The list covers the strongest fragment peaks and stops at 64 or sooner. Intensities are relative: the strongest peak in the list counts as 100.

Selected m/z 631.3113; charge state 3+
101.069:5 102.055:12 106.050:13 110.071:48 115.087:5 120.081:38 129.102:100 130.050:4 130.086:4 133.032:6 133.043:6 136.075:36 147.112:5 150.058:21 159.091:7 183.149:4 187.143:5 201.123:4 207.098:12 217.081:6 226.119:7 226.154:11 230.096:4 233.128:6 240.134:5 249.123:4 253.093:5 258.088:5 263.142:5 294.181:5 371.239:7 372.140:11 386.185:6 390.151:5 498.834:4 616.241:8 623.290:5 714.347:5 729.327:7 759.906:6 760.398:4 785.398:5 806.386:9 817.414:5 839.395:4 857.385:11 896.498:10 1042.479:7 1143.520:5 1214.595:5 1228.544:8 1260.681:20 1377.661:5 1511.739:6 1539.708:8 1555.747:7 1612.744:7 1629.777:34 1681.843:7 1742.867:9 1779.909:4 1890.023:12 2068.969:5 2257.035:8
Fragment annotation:
110.071: imm H
1629.777: b14
150.058: y1
102.055: imm E
372.140: b3-18
857.385: b7
1742.867: b15
806.386: b14-18^2
1228.544: b10
616.241: b5
159.091: imm W
1042.479: b9
729.327: b6
1612.744: b14-17
263.142: y2
253.093: b2
390.151: b3
Ranked matches:
1) HDHPELQGQWKTTAIM (99%)
Calculated monoisotopic mass: 1890.9047 Da
Matched intensity: 32%
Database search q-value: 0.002
Stretches of unproven order: H1-D2, P4-E5, G8-Q9, K11-A14

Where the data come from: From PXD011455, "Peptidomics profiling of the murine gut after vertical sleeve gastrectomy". The material is from Mus musculus. Protease treatment was omitted before the peptides were measured. The mass spectrometer was Q Exactive.